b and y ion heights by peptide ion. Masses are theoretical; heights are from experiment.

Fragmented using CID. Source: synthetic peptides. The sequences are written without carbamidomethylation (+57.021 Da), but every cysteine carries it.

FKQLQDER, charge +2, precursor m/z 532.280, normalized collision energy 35
mz 175.119 intens 9 (y1)
mz 259.160 intens 3 (b4²⁺)
mz 274.127 intens 1 (y4²⁺)
mz 276.171 intens 30 (b2)
mz 304.162 intens 97 (y2)
mz 394.698 intens 1 (y6²⁺)
mz 404.229 intens 18 (b3)
mz 419.188 intens 10 (y3)
mz 458.746 intens 17 (y7²⁺)
mz 517.313 intens 8 (b4)
mz 547.247 intens 16 (y4)
mz 645.372 intens 4 (b5)
mz 660.331 intens 43 (y5)
mz 760.399 intens 93 (b6)
mz 788.390 intens 100 (y6)
mz 889.441 intens 5 (b7)
mz 916.485 intens 1 (y7)

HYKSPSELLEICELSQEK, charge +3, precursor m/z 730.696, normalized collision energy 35
mz 215.116 intens 2 (b3²⁺)
mz 246.127 intens 2 (y4²⁺)
mz 276.155 intens 13 (y2)
mz 301.130 intens 10 (b2)
mz 302.669 intens 2 (y5²⁺)
mz 307.158 intens 3 (b5²⁺)
mz 367.190 intens 5 (y6²⁺)
mz 404.214 intens 14 (y3)
mz 415.196 intens 10 (b7²⁺)
mz 429.224 intens 10 (b3)
mz 447.205 intens 11 (y7²⁺)
mz 471.738 intens 25 (b8²⁺)
mz 491.246 intens 56 (y4)
mz 503.747 intens 9 (y8²⁺)
mz 516.257 intens 12 (b4)
mz 528.280 intens 46 (b9²⁺)
mz 568.269 intens 8 (y9²⁺)
mz 592.801 intens 42 (b10²⁺)
mz 604.330 intens 29 (y5)
mz 613.309 intens 15 (b5)
mz 624.811 intens 14 (y10²⁺)
mz 649.343 intens 68 (b11²⁺)
mz 700.341 intens 7 (b6)
mz 789.390 intens 3 (y13²⁺)
mz 793.880 intens 31 (b13²⁺)
mz 829.384 intens 15 (b7)
mz 837.916 intens 11 (y14²⁺)
mz 850.422 intens 90 (b14²⁺)
mz 881.432 intens 3 (y15²⁺)
mz 893.403 intens 100 (y7)
mz 942.468 intens 17 (b8)
mz 945.480 intens 10 (y16²⁺)
mz 957.967 intens 54 (b16²⁺)
mz 1006.487 intens 37 (y8)
mz 1022.488 intens 51 (b17²⁺)
mz 1027.012 intens 7 (y17²⁺)
mz 1055.552 intens 8 (b9)
mz 1135.530 intens 32 (y9)
mz 1184.595 intens 9 (b10)
mz 1248.614 intens 9 (y10)
mz 1297.679 intens 3 (b11)
mz 1761.858 intens 1 (y15)

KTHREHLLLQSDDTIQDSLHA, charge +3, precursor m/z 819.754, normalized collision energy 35
mz 271.632 intens 3 (y5²⁺)
mz 335.661 intens 1 (y6²⁺)
mz 340.198 intens 7 (y3)
mz 367.209 intens 3 (b3)
mz 392.203 intens 3 (y7²⁺)
mz 395.209 intens 4 (b6²⁺)
mz 427.230 intens 19 (y4)
mz 442.727 intens 4 (y8²⁺)
mz 451.751 intens 12 (b7²⁺)
mz 500.241 intens 8 (y9²⁺)
mz 508.293 intens 42 (b8²⁺)
mz 523.310 intens 4 (b4)
mz 542.257 intens 20 (y5)
mz 564.835 intens 42 (b9²⁺)
mz 601.270 intens 6 (y11²⁺)
mz 628.865 intens 91 (b10²⁺)
mz 652.353 intens 14 (b5)
mz 665.299 intens 11 (y12²⁺)
mz 670.315 intens 25 (y6)
mz 672.381 intens 34 (b11²⁺)
mz 721.842 intens 11 (y13²⁺)
mz 729.894 intens 84 (b12²⁺)
mz 778.384 intens 19 (y14²⁺)
mz 783.400 intens 31 (y7)
mz 787.408 intens 100 (b13²⁺)
mz 837.932 intens 8 (b14²⁺)
mz 884.447 intens 37 (y8)
mz 902.495 intens 16 (b7)
mz 903.455 intens 17 (y16²⁺)
mz 958.503 intens 22 (b16²⁺)
mz 999.474 intens 45 (y9)
mz 1015.580 intens 41 (b8)
mz 1016.016 intens 41 (b17²⁺)
mz 1114.501 intens 42 (y10)
mz 1114.556 intens 42 (y19²⁺)
mz 1116.074 intens 68 (b19²⁺)
mz 1128.664 intens 16 (b9)
mz 1165.080 intens 17 (y20²⁺)
mz 1184.604 intens 4 (b20²⁺)
mz 1201.533 intens 51 (y11)
mz 1256.722 intens 1 (b10)
mz 1329.592 intens 9 (y12)
mz 1442.676 intens 20 (y13)
mz 1458.781 intens 1 (b12)
mz 1555.760 intens 3 (y14)
mz 1573.808 intens 1 (b13)
mz 1668.844 intens 1 (y15)
mz 1787.940 intens 1 (b15)

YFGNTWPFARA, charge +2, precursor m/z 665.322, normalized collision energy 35
mz 246.156 intens 4 (y2)
mz 281.161 intens 1 (y5²⁺)
mz 311.139 intens 12 (b2)
mz 317.193 intens 2 (y3)
mz 368.160 intens 2 (b3)
mz 374.200 intens 1 (y6²⁺)
mz 464.262 intens 4 (y4)
mz 482.203 intens 6 (b4)
mz 510.257 intens 1 (y9²⁺)
mz 561.314 intens 100 (y5)
mz 583.251 intens 11 (b5)
mz 620.799 intens 20 (b10²⁺)
mz 747.394 intens 39 (y6)
mz 769.330 intens 20 (b6)
mz 848.441 intens 17 (y7)
mz 866.383 intens 1 (b7)
mz 962.484 intens 6 (y8)
mz 1013.452 intens 1 (b8)
mz 1019.506 intens 38 (y9)
mz 1084.489 intens 3 (b9)
mz 1166.574 intens 1 (y10)